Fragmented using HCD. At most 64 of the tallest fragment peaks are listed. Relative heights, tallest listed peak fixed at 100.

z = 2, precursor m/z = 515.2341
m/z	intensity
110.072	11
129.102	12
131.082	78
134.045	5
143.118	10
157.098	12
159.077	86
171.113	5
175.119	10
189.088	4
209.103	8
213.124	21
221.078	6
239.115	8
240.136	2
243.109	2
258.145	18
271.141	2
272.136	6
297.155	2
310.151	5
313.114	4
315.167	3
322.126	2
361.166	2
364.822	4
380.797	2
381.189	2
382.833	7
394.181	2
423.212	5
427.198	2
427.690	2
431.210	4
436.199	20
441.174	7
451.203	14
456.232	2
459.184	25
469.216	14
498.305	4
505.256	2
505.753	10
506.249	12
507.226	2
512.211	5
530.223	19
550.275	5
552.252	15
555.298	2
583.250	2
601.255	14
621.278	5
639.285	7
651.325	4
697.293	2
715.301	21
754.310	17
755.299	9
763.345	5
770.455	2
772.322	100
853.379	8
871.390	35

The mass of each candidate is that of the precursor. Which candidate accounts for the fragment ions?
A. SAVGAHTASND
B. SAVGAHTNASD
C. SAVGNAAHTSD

Which one? C, SAVGNAAHTSD.

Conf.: near certain
Peaks accounted for: 134.045 [y1 +D], 221.078 [y2 +S], 322.126 [y3 +T], 459.184 [y4 +H], 530.223 [y5 +A], 601.255 [y6 +A], 715.301 [y7 +N], 772.322 [y8 +G], 871.390 [y9 +V], 436.199 [y9(2+)], 159.077 [b2 +SA], 258.145 [b3 +V], 315.167 [b4 +G], 441.174 [y4-H2O], 512.211 [y5-H2O], 583.250 [y6-H2O], 697.293 [y7-H2O], 754.310 [y8-H2O], 755.299 [y8-NH3], 853.379 [y9-H2O], 427.198 [y9-H2O(2+)], 427.690 [y9-NH3(2+)], 240.136 [b3-H2O], 297.155 [b4-H2O], 131.082 [a2], 129.102 [internal-VG-CO], 143.118 [internal-AV-CO], 157.098 [internal-VG], 171.113 [internal-AV], 189.088 [internal-TS], 209.103 [internal-AH], 239.115 [internal-HT], 243.109 [internal-GNA], 271.141 [internal-VGN], 310.151 [internal-AHT], 381.189 [internal-AAHT], 394.181 [internal-NAAH], 110.072 [Imm-H]